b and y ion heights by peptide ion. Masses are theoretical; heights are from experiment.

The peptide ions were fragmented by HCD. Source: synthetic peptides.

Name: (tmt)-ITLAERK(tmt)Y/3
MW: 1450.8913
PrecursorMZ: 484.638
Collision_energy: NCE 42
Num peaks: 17
182.08 6 y1
343.25 50 b1
348.22 20 y3 2+
444.30 100 b2
448.26 5 y5 2+
457.29 11 b6 2+
504.81 7 y6 2+
539.34 60 y2
555.33 26 y7 2+
557.39 86 b3
628.42 57 b4
695.44 3 y3
757.47 31 b5
895.52 8 y5
913.57 10 b6
1008.60 5 y6
1109.65 12 y7

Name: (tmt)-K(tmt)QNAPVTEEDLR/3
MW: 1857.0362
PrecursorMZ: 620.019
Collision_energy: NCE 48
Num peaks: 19
175.12 43 y1
288.20 100 y2
294.22 6 b1 2+
358.25 12 b2 2+
403.23 4 y3
415.27 40 b3 2+
450.79 24 b4 2+
499.31 6 b5 2+
532.27 3 y4
548.85 6 b6 2+
587.43 6 b1
599.37 2 b7 2+
661.32 1 y5
762.36 3 y6
829.53 5 b3
861.43 2 y7
900.57 2 b4
958.48 4 y8
1029.52 1 y9

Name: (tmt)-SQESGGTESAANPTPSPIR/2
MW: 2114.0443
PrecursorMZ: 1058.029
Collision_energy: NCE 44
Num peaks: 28
175.12 78 y1
288.20 7 y2
317.20 100 b1
385.26 39 y3
445.26 72 b2
472.29 9 y4
569.34 55 y5
574.30 78 b3
661.34 42 b4
670.39 4 y6
718.36 30 b5
767.44 49 y7
775.38 38 b6
876.43 36 b7
881.48 12 y8
952.52 13 y9
1005.47 45 b8
1023.56 14 y10
1092.50 38 b9
1110.59 32 y11
1163.54 30 b10
1234.57 16 b11
1239.63 9 y12
1348.62 26 b12
1397.70 9 y14
1454.72 10 y15
1541.76 20 y16
1670.80 7 y17

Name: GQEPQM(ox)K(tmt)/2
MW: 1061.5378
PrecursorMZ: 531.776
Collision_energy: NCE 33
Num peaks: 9
186.09 20 b2
315.13 7 b3
374.71 100 y4 2+
376.28 11 y1
439.24 3 y5 2+
523.31 12 y2
651.37 5 y3
748.42 24 y4
877.47 3 y5

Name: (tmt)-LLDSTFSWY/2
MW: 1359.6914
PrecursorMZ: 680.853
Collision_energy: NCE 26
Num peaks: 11
182.08 7 y1
343.25 1 b1
368.16 15 y2
455.19 2 y3
456.34 2 b2
571.37 7 b3
658.40 5 b4
759.45 30 b5
906.51 43 b6
993.55 100 b7
1179.62 5 b8

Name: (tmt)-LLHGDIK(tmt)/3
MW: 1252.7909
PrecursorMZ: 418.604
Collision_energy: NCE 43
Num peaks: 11
297.20 12 b3 2+
325.71 4 b4 2+
343.25 100 b1
376.28 35 y1
383.23 9 b5 2+
399.74 2 y5 2+
456.34 65 b2
489.36 18 y2
604.39 3 y3
661.41 8 y4
765.45 2 b5

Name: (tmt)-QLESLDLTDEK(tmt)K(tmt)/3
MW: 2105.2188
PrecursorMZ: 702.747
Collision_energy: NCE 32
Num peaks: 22
358.23 24 b1
367.27 24 y2 2+
376.28 18 y1
431.79 100 y3 2+
471.31 12 b2
489.31 12 y4 2+
539.83 12 y5 2+
596.37 100 y6 2+
600.36 18 b3
653.88 12 y7 2+
687.39 6 b4
753.94 18 y9 2+
800.47 6 b5
818.46 18 y10 2+
862.58 6 y3
865.98 6 b11 2+
875.01 41 y11 2+
915.50 53 b6
1028.58 12 b7
1078.65 6 y5
1244.66 35 b9
1373.70 6 b10

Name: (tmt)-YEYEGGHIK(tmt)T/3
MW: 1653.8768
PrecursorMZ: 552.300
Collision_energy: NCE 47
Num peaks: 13
364.24 3 y4 2+
393.23 34 b1
477.32 65 y2
522.28 100 b2
533.25 1 b7 2+
590.41 31 y3
685.34 45 b3
727.47 2 y4
814.38 33 b4
841.51 2 y6
871.40 46 b5
928.42 54 b6
1065.48 1 b7

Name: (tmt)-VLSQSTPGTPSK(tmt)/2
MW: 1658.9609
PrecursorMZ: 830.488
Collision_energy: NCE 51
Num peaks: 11
329.24 100 b1
376.28 27 y1
442.32 37 b2
463.31 10 y2
529.35 21 b3
560.36 23 y3
657.41 9 b4
661.41 2 y4
718.43 2 y5
744.45 4 b5
815.48 3 y6

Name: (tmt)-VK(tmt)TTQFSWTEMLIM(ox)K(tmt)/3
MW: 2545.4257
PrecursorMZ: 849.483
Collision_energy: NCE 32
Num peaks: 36
262.16 2 y2 2+
318.70 5 y3 2+
329.24 5 b1
343.75 2 b2 2+
375.24 2 y4 2+
376.28 27 y1
394.28 1 b3 2+
440.76 2 y5 2+
444.80 6 b4 2+
508.83 19 b5 2+
523.31 33 y2
582.36 23 b6 2+
625.88 50 b7 2+
636.40 31 y3
648.85 1 y8 2+
686.50 5 b2
718.92 30 b8 2+
749.48 17 y4
769.44 37 b9 2+
787.54 1 b3
833.96 100 b10 2+
880.52 13 y5
888.59 2 b4
899.48 65 b11 2+
956.03 44 b12 2+
1009.56 11 y6
1012.57 15 b13 2+
1016.65 6 b5
1086.09 5 b14 2+
1109.60 3 y14 2+
1110.61 12 y7
1250.75 8 b7
1296.69 4 y8
1383.72 3 y9
1436.83 3 b8
1537.88 2 b9

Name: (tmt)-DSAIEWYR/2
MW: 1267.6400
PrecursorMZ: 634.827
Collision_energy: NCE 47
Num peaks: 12
175.12 90 y1
338.18 15 y2
345.20 40 b1
432.23 52 b2
503.27 100 b3
524.26 19 y3
616.35 37 b4
653.30 3 y4
745.39 27 b5
766.39 2 y5
837.43 2 y6
924.46 11 y7

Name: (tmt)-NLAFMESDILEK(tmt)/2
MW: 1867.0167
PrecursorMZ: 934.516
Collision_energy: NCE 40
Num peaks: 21
344.21 100 b1
376.28 55 y1
457.30 67 b2
505.32 29 y2
528.33 80 b3
618.40 26 y3
675.40 48 b4
731.49 22 y4
806.44 17 b5
846.51 6 y5
933.55 10 y6
935.49 14 b6
1022.52 4 b7
1062.59 6 y7
1137.54 37 b8
1193.63 6 y8
1250.63 5 b9
1340.70 5 y9
1363.71 3 b10
1411.73 3 y10
1524.82 1 y11

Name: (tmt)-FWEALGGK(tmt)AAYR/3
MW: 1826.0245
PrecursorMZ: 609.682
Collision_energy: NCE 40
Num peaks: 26
175.12 100 y1
338.18 9 y2
377.24 68 b1
409.22 9 y3
447.77 4 y6 2+
476.28 13 y7 2+
480.26 10 y4
532.82 11 y8 2+
563.32 30 b2
568.34 25 y9 2+
632.86 16 y10 2+
674.39 22 b8 2+
692.36 68 b3
709.91 16 b9 2+
725.90 29 y11 2+
745.43 14 b10 2+
763.40 45 b4
826.96 17 b11 2+
876.48 7 b5
894.54 4 y6
933.50 5 b6
951.56 18 y7
990.52 3 b7
1064.64 12 y8
1135.68 12 y9
1264.72 6 y10

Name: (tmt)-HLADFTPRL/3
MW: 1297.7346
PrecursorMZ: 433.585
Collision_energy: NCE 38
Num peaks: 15
184.12 10 b1 2+
193.13 1 y3 2+
240.66 6 b2 2+
276.18 3 b3 2+
288.20 1 y2
333.69 12 b4 2+
367.23 100 b1
385.26 21 y3
480.31 14 b2
486.30 10 y4
551.35 4 b3
633.37 16 y5
666.38 13 b4
748.40 13 y6
819.44 5 y7